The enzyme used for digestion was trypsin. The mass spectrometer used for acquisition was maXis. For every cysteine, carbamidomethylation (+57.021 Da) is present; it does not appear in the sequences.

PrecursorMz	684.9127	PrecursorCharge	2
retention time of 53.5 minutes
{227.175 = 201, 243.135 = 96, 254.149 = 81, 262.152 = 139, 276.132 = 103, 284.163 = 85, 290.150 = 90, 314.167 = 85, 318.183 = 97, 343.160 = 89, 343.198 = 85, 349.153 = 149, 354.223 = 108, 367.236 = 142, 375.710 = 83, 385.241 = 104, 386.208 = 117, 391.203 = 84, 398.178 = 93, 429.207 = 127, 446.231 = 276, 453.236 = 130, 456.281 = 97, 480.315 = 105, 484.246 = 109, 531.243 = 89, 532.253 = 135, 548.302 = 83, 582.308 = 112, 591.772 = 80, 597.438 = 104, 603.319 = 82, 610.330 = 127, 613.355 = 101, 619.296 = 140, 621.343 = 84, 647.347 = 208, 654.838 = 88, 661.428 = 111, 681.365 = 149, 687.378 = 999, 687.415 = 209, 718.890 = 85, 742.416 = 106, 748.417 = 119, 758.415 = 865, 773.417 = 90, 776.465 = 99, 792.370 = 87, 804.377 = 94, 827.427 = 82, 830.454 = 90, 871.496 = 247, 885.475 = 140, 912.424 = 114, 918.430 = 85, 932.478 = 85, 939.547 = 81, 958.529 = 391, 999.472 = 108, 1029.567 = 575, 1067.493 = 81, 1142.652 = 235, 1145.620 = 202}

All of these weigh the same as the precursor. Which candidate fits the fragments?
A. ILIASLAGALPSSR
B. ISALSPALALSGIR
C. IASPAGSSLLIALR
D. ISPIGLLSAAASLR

Answer A: ILIASLAGALPSSR. Matches (b and y ions) = 9 for A, 1 for B, 0 for C and 0 for D.

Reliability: 0.99
Fragment annotation: 262.15 -> y2, 446.23 -> y4, 687.38 -> y7, 758.42 -> y8, 871.50 -> y9, 958.53 -> y10, 1029.57 -> y11, 1142.65 -> y12, 227.18 -> b2, 429.21 -> y4-NH3, 480.32 -> b5-H2O, 343.20 -> int ASLA, 385.24 -> int LIAS
Probably mixed in: FGIVEGLM[Oxidation]TTVHSITATQK/3 at m/z 683.69, with 318.18 -> b3, 548.30 -> y5, 748.42 -> y7, 885.48 -> y8